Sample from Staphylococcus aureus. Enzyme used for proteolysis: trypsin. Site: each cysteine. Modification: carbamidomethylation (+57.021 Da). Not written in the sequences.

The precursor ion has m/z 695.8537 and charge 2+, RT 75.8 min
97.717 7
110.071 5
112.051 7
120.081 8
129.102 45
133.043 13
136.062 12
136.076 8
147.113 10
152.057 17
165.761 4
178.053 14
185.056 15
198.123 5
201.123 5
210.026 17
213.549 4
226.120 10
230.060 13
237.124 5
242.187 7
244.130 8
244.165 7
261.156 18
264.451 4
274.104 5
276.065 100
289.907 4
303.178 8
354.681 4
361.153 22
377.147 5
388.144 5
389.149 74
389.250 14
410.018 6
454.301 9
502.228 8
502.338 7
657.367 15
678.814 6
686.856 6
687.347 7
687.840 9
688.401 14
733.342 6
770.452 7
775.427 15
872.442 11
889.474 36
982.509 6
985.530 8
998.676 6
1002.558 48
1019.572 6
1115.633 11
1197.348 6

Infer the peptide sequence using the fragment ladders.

With m/z 695.8537 and charge 2+, the precursor has a neutral mass of 1389.693 Da.

Start at 19.018 (water plus a proton) and follow the y series from the C-terminus:
y1 147.113: +128.095 = K
y2 261.156: +114.043 = N
y3 389.250: +128.094 = K
y4 502.338: +113.088 = L/I
y? 688.401: +186.063 = a gap consistent with W, or A + D, or E + G
y? 775.427: +87.026 = S
y? 889.474: +114.047 = N
y? 1002.558: +113.084 = L/I
y? 1115.633: +113.075 = L/I
The whole peptide (MH+) lies 275.07 above the last y ion, matching a gap consistent with C(+57.02) + D

Series: b; read from: N-terminus; start: a proton (1.007):
b2 276.065: +275.058 = a gap consistent with C(+57.02) + D
b3 389.149: +113.084 = L/I
b4 502.228: +113.079 = L/I

The steps fix {275.058}LLNS{186.063}LKNK, where a mass stands for residues that they leave open. Any L could be I.

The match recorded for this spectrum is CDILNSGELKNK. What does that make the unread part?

275.058 Da is C(+57.02)D, whose residues add up to 275.058.
186.063 Da is GE, whose residues add up to 186.064.
Whole peptide: calculated 1389.692 Da, measured 1389.693.

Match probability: 0.99
Assignments:
- 129.102: y1-H2O
- 133.043: a1
- 147.113: y1
- 242.187: int(LK)
- 244.130: y2-NH3
- 261.156: y2
- 274.104: int(SGE)
- 276.065: b2
- 361.153: a3
- 388.144: int(NSGE)
- 389.149: b3
- 389.250: y3
- 502.228: b4
- 502.338: y4
- 686.856: prec-H2O++
- 687.347: prec-NH3++
- 688.401: y6
- 775.427: y7
- 872.442: y8-NH3
- 889.474: y8
- 985.530: y9-NH3
- 1002.558: y9
- 1115.633: y10